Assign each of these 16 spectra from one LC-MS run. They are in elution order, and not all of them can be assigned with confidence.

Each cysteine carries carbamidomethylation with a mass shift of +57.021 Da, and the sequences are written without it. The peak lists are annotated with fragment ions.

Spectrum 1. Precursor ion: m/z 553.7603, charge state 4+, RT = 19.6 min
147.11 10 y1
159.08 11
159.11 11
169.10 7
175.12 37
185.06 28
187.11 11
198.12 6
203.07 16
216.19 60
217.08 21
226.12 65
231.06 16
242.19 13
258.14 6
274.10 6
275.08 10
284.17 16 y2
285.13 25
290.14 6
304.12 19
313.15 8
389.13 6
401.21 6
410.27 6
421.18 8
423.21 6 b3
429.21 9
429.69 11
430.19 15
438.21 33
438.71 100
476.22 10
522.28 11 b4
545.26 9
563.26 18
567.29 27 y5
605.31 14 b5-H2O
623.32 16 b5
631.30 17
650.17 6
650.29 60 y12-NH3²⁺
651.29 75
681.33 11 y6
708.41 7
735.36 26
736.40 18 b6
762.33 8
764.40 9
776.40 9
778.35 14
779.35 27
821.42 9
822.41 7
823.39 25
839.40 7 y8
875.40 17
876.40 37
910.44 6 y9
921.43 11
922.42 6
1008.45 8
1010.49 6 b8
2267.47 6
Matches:
1. RHEVTICNYEASANPADHK (secure, 99%)
Elemental formula: C92H142N30O32S | Monoisotopic mass: 2211.0127 Da | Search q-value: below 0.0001 | Measured neutral mass: 2211.012 Da

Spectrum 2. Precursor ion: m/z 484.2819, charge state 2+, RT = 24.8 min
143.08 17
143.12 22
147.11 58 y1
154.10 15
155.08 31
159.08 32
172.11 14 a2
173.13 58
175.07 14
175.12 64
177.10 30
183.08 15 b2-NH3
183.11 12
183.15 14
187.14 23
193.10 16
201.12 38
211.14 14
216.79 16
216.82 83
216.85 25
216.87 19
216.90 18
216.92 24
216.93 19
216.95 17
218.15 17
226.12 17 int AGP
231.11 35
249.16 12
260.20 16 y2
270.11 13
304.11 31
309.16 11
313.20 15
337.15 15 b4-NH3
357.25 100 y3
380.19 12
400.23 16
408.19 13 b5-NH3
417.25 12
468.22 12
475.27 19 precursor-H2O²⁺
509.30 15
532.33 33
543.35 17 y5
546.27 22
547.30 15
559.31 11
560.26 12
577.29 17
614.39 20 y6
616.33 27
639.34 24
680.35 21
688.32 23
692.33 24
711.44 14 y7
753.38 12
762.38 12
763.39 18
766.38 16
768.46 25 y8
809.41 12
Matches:
1. QAGPASVPLK (secure, 99%)
Elemental formula: C43H74N12O13 | Monoisotopic mass: 966.5498 Da | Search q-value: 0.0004 | Measured neutral mass: 966.549 Da

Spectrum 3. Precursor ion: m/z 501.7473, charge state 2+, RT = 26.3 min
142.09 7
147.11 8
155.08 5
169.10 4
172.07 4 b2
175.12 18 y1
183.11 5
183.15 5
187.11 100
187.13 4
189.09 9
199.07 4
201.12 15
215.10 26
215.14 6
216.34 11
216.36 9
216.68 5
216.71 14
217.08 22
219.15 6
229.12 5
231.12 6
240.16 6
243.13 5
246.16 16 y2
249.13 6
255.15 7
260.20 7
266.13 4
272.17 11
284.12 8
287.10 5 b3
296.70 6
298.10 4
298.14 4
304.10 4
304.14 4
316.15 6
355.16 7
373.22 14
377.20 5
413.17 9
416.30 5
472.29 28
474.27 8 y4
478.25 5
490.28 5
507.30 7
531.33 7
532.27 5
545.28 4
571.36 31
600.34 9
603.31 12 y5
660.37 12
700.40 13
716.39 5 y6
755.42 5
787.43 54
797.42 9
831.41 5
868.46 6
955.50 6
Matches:
1. GNDLELDAR (probable, 90%)
Elemental formula: C40H67N13O17 | Monoisotopic mass: 1001.4778 Da | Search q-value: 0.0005 | Measured neutral mass: 1001.480 Da
Probable co-eluting peptide: DVSEVVTPR, charge 2, m/z 501.27; its peaks: b2 215.10, y2 272.17, y3 373.22, y4 472.29, y5 571.36, y7 787.43

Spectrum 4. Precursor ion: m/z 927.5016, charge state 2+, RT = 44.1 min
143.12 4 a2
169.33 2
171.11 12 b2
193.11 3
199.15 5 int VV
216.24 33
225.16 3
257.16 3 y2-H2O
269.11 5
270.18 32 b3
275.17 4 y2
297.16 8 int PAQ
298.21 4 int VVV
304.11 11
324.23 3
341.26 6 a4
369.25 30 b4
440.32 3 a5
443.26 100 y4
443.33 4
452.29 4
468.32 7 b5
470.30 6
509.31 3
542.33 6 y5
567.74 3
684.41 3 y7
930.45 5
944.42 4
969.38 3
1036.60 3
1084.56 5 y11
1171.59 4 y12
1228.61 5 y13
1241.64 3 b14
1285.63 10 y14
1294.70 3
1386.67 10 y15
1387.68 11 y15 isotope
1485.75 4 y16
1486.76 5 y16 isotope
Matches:
1. AVVVVTGGSGVEDAAVPAQK (secure, 99%)
Elemental formula: C80H136N22O28 | Monoisotopic mass: 1852.9894 Da | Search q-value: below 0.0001 | Measured neutral mass: 1852.989 Da

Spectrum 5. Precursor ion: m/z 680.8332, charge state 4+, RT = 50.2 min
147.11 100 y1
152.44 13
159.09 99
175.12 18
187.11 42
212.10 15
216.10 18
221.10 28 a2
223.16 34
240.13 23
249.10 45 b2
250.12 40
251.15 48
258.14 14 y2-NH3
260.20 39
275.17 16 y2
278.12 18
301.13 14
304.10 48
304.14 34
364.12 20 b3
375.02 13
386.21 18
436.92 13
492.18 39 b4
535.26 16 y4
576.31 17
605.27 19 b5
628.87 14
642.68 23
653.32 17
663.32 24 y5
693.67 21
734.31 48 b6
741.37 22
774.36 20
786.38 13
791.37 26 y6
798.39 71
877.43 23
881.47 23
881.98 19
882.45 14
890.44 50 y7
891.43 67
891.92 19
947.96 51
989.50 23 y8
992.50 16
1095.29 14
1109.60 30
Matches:
1. (pyro)-QHDQLEAQKLEYHQVVQQMEQK (secure, 99%)
Elemental formula: C117H182N34O39S | Monoisotopic mass: 2719.3024 Da | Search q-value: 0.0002 | Measured neutral mass: 2719.304 Da

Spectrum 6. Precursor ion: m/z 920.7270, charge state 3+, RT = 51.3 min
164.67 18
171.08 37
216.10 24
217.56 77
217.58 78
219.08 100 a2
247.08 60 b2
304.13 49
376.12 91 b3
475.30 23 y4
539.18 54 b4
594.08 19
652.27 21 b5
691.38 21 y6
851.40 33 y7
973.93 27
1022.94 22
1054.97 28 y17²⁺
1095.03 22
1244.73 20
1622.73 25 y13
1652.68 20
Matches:
1. DMEYLYGEHWEEQAQCSEATRK (probable, 90%)
Elemental formula: C117H170N32O42S2 | Monoisotopic mass: 2759.1592 Da | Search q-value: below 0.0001 | Measured neutral mass: 2759.159 Da

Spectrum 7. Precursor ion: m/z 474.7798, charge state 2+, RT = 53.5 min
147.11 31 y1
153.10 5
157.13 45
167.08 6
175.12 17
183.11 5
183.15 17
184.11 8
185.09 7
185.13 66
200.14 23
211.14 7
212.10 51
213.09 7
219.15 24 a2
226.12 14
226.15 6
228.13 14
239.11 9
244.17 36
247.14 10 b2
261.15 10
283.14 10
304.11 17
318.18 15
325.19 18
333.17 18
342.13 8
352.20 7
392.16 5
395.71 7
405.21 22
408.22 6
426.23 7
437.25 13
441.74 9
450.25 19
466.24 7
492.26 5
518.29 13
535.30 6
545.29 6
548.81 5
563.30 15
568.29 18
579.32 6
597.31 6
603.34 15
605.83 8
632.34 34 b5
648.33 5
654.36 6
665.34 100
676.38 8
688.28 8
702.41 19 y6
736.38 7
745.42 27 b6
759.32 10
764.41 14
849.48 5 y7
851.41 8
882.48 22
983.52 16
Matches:
1. VFQKELGK (favoured, 80%)
2. VFVESVLR (outside chance, 5%)
Measured neutral mass: 947.545 Da
Probable co-eluting peptide: LPNLTHLNLSGNK, charge 3, m/z 474.27; its peaks: b2 211.14, y2 261.15, y3 318.18, b3 325.19, y4 405.21, b6 676.38, y8 882.48, y9 983.52

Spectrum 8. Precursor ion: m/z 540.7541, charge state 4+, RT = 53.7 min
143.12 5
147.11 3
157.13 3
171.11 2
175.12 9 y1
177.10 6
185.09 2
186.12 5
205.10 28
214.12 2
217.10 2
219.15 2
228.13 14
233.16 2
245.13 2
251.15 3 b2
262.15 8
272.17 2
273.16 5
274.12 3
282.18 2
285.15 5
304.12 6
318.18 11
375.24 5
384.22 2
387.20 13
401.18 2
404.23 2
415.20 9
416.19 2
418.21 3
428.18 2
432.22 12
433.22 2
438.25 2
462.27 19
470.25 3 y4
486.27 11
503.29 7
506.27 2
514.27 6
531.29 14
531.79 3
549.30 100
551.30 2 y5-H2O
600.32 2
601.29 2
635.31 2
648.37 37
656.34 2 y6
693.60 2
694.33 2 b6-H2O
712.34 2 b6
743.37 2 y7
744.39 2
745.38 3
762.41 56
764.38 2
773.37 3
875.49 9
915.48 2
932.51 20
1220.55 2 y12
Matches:
1. LHWSTSMPSGDAFSSVGTHR (probable, 90%)
Elemental formula: C93H138N28O30S | Monoisotopic mass: 2158.9854 Da | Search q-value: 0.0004 | Measured neutral mass: 2158.987 Da
Probable co-eluting peptide: FGLNVSSISR, charge 2, m/z 540.30; its peaks: b2 205.10, y2 262.15, b3 318.18, y3 375.24, b4 432.22, y4 462.27, b5 531.29, y5 549.30, y6 648.37, y7 762.41, y8 875.49, y9 932.51

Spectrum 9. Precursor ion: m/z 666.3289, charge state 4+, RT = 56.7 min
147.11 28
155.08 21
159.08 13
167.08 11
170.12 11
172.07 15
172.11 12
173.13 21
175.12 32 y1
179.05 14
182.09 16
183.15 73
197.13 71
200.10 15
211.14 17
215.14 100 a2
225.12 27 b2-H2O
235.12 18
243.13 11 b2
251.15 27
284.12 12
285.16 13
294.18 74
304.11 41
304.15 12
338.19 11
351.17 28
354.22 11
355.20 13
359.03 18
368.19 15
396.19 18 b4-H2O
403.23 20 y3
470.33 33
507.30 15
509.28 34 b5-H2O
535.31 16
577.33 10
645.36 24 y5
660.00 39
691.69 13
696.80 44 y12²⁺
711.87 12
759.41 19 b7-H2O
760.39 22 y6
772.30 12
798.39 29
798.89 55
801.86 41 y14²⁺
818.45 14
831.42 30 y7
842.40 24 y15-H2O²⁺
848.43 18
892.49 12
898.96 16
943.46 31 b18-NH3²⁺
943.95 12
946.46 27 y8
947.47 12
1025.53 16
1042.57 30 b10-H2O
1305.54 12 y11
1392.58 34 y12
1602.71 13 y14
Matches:
1. EIGNLLHPSVPISDDEDADNKVER (probable, 90%)
Elemental formula: C112H180N32O43 | Monoisotopic mass: 2661.2882 Da | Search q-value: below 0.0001 | Measured neutral mass: 2661.286 Da

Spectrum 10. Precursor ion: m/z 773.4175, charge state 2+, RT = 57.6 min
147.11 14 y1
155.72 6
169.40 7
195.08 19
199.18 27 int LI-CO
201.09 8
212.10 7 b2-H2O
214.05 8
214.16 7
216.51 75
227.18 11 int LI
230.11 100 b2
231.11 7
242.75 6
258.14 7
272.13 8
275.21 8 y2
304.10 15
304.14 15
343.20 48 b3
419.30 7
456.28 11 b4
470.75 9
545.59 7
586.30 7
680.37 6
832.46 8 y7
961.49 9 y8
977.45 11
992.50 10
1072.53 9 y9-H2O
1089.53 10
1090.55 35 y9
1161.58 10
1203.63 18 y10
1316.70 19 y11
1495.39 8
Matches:
1. TQLIEEWANSVKK (secure, 99%)
Elemental formula: C69H112N18O22 | Monoisotopic mass: 1544.8199 Da | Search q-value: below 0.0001 | Measured neutral mass: 1544.820 Da

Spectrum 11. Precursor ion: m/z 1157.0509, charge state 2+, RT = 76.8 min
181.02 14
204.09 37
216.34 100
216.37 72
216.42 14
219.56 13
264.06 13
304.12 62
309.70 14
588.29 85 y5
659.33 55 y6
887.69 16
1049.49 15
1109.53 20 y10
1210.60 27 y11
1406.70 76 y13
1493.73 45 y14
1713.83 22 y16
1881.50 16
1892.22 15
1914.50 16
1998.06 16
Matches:
1. WALDNGYSPVTSYTVAPMANR (probable, 90%)
Elemental formula: C103H153N27O32S | Monoisotopic mass: 2312.0896 Da | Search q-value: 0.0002 | Measured neutral mass: 2312.087 Da

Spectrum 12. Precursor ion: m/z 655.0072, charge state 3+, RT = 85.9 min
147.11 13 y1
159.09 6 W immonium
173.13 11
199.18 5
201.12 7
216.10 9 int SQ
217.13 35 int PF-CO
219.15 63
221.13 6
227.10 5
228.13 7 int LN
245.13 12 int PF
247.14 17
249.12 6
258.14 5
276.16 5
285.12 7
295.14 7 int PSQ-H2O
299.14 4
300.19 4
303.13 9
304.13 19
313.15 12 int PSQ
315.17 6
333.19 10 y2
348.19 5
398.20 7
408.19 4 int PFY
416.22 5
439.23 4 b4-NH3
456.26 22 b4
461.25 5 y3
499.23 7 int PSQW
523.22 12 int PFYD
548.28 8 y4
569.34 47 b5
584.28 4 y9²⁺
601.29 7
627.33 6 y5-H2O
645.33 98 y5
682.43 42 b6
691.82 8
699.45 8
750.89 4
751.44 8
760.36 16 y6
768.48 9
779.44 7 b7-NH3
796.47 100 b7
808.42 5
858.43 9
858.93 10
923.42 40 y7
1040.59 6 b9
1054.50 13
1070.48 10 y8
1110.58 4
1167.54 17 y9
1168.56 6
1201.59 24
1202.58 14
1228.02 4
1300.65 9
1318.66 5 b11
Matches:
1. RLGELLNPFYDPSQWK (secure, 99%)
Elemental formula: C92H135N23O25 | Monoisotopic mass: 1961.9999 Da | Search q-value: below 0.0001 | Measured neutral mass: 1962.000 Da

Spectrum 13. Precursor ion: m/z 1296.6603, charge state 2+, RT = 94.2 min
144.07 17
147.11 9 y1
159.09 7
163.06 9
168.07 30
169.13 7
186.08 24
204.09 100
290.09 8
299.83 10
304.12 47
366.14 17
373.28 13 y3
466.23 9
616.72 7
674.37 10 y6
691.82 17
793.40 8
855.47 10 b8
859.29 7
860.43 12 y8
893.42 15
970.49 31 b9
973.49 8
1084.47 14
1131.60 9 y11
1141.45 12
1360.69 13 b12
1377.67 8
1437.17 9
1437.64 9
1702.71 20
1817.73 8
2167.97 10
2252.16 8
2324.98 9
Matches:
1. RAEISNAIDQYVTGTIGEGEDLIK (probable, 90%)
Elemental formula: C111H182N30O41 | Monoisotopic mass: 2591.3079 Da | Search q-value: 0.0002 | Measured neutral mass: 2591.306 Da

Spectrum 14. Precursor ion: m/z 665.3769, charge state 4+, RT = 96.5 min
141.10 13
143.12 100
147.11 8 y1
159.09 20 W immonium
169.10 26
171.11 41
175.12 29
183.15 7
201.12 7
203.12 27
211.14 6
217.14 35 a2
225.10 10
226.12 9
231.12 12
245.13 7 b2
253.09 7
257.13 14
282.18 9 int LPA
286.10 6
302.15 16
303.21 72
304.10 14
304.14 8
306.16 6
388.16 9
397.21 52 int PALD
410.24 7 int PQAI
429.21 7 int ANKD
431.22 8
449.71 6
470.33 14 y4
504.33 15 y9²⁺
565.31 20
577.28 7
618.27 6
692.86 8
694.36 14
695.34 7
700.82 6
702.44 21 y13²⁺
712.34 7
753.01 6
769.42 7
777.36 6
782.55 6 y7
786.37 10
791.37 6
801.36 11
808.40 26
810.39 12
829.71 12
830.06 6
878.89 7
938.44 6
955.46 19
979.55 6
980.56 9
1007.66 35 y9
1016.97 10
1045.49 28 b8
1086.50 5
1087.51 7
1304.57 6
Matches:
1. MIWWANKDPLPALDPQAIKPILK (probable, 90%)
Elemental formula: C127H200N30O30S | Monoisotopic mass: 2657.4767 Da | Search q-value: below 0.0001 | Measured neutral mass: 2657.478 Da
Probable co-eluting peptide: AVMVSHYIHDLSSEMFNEFDKR, charge 4, m/z 664.56; its peaks: b2 171.11, y1 175.12, b3 302.15, y2 303.21, y4 565.31, y5 694.36, y6 808.40, y7 955.46, y8 1086.50

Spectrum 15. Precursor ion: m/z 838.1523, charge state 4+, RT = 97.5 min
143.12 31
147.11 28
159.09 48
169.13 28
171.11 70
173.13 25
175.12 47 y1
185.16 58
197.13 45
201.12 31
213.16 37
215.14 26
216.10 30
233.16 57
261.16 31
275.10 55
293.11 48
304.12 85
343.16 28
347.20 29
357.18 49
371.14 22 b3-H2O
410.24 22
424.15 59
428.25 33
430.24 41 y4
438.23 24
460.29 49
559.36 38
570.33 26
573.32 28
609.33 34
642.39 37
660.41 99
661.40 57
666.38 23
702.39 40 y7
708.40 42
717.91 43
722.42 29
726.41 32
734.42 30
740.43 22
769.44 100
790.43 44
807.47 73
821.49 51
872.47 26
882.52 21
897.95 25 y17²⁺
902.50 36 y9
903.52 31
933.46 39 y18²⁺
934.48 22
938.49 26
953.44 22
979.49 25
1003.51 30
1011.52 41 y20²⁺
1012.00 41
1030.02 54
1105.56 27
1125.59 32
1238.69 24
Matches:
1. EMQSDGYSIFAVGVADADYSELVSIGSKPSAR (uncertain, 60%)
2. something unlisted (uncertain, 40%)
Measured neutral mass: 3348.580 Da

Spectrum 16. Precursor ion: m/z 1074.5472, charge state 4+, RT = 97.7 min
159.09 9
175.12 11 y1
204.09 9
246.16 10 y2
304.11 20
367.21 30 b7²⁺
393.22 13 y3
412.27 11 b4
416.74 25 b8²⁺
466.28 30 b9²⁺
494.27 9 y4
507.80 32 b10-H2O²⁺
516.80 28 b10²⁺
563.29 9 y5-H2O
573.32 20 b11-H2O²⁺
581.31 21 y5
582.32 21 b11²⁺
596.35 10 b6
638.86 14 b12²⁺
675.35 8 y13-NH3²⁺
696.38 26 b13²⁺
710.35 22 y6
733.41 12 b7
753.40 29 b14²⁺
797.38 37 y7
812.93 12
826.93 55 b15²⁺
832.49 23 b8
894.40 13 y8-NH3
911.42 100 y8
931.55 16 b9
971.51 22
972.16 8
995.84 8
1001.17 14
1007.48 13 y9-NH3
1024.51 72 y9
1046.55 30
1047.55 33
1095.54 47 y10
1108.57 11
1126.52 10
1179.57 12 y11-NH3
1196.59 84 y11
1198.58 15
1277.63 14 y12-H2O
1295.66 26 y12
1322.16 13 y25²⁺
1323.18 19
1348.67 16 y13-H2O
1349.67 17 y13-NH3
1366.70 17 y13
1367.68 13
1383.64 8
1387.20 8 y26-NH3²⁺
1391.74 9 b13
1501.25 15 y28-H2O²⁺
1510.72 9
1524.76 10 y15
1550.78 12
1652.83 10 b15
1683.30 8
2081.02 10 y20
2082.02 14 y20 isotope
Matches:
1. RAALPSHVVTMLDNFPTNLHPMSQLSAAVTALNSESTFAR (secure, 99%)
Elemental formula: C187H300N54O58S2 | Monoisotopic mass: 4294.1627 Da | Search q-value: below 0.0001 | Measured neutral mass: 4294.160 Da

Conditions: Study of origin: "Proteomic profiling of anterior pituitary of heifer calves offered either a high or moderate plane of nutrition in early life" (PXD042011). This one is from Bos taurus. The study asks how an enhanced plane of nutrition in early life affects the anterior pituitary proteome of heifer calves. Calves were fed a high or moderate plane of nutrition from 3 to 21 weeks of age. Anterior pituitary tissue was then harvested for label-free proteomics. Conditions of this sample: material: anterior pituitary; time: 21 weeks of age. enzyme=trypsin. Spectra were recorded on Q Exactive HF using HCD fragmentation.